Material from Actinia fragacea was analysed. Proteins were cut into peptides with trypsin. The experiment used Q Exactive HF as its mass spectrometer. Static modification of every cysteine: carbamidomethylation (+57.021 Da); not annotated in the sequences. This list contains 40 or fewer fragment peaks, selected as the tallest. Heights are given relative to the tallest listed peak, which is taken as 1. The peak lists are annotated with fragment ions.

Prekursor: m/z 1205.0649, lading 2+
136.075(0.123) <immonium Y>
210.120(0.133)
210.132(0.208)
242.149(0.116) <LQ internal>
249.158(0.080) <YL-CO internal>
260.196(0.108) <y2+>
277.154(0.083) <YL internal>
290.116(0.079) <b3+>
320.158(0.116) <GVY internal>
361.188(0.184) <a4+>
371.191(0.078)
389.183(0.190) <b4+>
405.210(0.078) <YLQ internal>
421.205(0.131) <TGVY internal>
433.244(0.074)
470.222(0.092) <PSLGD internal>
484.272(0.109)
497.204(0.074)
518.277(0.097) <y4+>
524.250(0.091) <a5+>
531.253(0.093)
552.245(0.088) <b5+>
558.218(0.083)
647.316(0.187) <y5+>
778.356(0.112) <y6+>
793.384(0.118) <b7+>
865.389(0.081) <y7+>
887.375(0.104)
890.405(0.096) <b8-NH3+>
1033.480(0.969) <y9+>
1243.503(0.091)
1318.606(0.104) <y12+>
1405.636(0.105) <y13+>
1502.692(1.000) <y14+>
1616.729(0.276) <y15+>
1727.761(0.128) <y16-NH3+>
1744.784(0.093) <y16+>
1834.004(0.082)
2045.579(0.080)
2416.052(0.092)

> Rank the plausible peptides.
MTGVYLQNPSLGDPASMEEELK
Estimated probability: 99%